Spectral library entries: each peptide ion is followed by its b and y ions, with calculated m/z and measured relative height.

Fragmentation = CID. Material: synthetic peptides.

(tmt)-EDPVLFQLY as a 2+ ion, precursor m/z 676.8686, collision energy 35
295.165 : 0.21 "y2" / 423.224 : 0.42 "y3" / 474.240 : 0.11 "b2" / 570.292 : 0.32 "y4" / 571.292 : 0.16 "b3" / 670.361 : 0.16 "b4"
782.445 : 0.05 "y6" / 783.445 : 0.68 "b5" / 930.513 : 1.00 "b6" / 1058.572 : 0.58 "b7"

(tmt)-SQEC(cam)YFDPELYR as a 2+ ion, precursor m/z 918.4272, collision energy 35
445.261 : 0.01 "b2" / 451.266 : 0.06 "y3" / 574.303 : 0.03 "b3" / 677.362 : 1.00 "y5" / 734.334 : 0.02 "b4" / 897.397 : 0.03 "b5"
1044.466 : 0.03 "b6" / 1159.493 : 0.96 "b7" / 1262.551 : 0.02 "y9" / 1385.588 : 0.03 "b9" / 1661.735 : 0.01 "b11"

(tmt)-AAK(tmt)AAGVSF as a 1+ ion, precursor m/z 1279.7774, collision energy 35
729.502 : 0.42 "b3" / 800.539 : 0.39 "b4" / 871.577 : 0.43 "b5" / 908.540 : 0.11 "y7" / 928.598 : 0.58 "b6" / 979.577 : 0.18 "y8"
1027.666 : 1.00 "b7" / 1114.698 : 0.40 "b8"

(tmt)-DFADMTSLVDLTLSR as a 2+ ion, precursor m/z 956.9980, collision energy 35
345.197 : 0.17 "b1" / 375.235 : 0.02 "y3" / 458.777 : 0.02 "y8^2+" / 476.283 : 0.04 "y4" / 492.266 : 0.13 "b2" / 563.303 : 0.17 "b3"
589.367 : 0.80 "y5" / 675.850 : 0.02 "y12^2+" / 678.330 : 1.00 "b4" / 704.394 : 0.13 "y6" / 803.462 : 0.09 "y7" / 809.370 : 0.15 "b5"
910.418 : 0.15 "b6" / 916.546 : 0.14 "y8" / 997.450 : 0.11 "b7" / 1003.578 : 0.12 "y9" / 1104.626 : 0.17 "y10" / 1110.534 : 0.16 "b8"
1209.602 : 0.17 "b9" / 1235.666 : 0.78 "y11" / 1324.629 : 0.58 "b10" / 1350.693 : 0.16 "y12" / 1421.730 : 0.10 "y13" / 1437.713 : 0.05 "b11"
1538.761 : 0.02 "b12" / 1568.799 : 0.14 "y14" / 1651.845 : 0.02 "b13" / 1738.877 : 0.03 "b14"

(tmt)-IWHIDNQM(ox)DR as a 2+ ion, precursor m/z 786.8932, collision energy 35
343.254 : 0.25 "b1" / 529.334 : 0.17 "b2" / 615.770 : 0.58 "y9^2+" / 666.393 : 0.25 "b3" / 679.283 : 0.58 "y5" / 894.503 : 1.00 "b5"
907.394 : 0.08 "y7" / 1044.453 : 0.17 "y8" / 1230.532 : 0.25 "y9" / 1398.667 : 0.17 "b9"

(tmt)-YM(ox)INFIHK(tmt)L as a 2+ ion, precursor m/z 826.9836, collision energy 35
393.234 : 0.23 "b1" / 489.360 : 0.53 "y2" / 500.811 : 0.04 "y6^2+" / 540.269 : 0.17 "b2" / 582.807 : 0.05 "b7^2+" / 626.419 : 0.83 "y3"
630.870 : 0.04 "y8^2+" / 653.353 : 0.10 "b3" / 739.503 : 0.47 "y4" / 761.436 : 1.00 "b8^2+" / 767.396 : 0.22 "b4" / 886.571 : 0.27 "y5"
914.464 : 0.26 "b5" / 1000.614 : 0.40 "y6" / 1027.548 : 0.40 "b6" / 1113.698 : 0.25 "y7" / 1164.607 : 0.26 "b7" / 1260.734 : 0.12 "y8"

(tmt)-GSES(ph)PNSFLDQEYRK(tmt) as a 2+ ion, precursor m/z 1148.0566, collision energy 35
374.224 : 0.04 "b2" / 376.276 : 0.11 "y1" / 503.266 : 0.24 "b3" / 532.377 : 0.05 "y2" / 590.830 : 0.02 "y7^2+" / 670.265 : 0.06 "b4"
695.440 : 0.27 "y3" / 764.901 : 0.04 "y10^2+" / 767.317 : 0.03 "b5" / 813.428 : 0.10 "y11^2+" / 824.483 : 0.08 "y4" / 881.360 : 0.12 "b6"
896.927 : 0.06 "y12^2+" / 952.541 : 1.00 "y5" / 960.422 : 0.32 "b14^2+" / 961.448 : 0.03 "y13^2+" / 968.392 : 0.03 "b7" / 1004.964 : 0.11 "y14^2+"
1067.568 : 0.21 "y6" / 1115.461 : 0.33 "b8" / 1180.652 : 0.10 "y7" / 1228.545 : 0.09 "b9" / 1327.721 : 0.13 "y8" / 1343.572 : 0.49 "b10"
1414.753 : 0.12 "y9" / 1471.630 : 0.03 "b11" / 1528.796 : 0.03 "y10" / 1600.673 : 0.06 "b12" / 1625.849 : 0.45 "y11" / 1763.736 : 0.01 "b13"
1792.847 : 0.05 "y12" / 1919.837 : 0.02 "b14" / 1921.889 : 0.03 "y13"

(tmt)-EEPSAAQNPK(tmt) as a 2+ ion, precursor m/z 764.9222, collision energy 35
359.213 : 0.31 "b1" / 376.276 : 0.17 "y1" / 429.256 : 0.01 "y6^2+" / 473.328 : 0.97 "y2" / 488.255 : 0.89 "b2" / 521.298 : 0.04 "y8^2+"
585.308 : 0.05 "b3" / 587.371 : 0.21 "y3" / 672.340 : 0.12 "b4" / 715.430 : 0.26 "y4" / 743.377 : 0.43 "b5" / 786.467 : 0.17 "y5"
814.414 : 0.20 "b6" / 857.504 : 0.09 "y6" / 942.473 : 0.28 "b7" / 944.536 : 0.09 "y7" / 1041.589 : 1.00 "y8" / 1056.516 : 0.66 "b8"
1153.569 : 0.07 "b9" / 1170.632 : 0.14 "y9"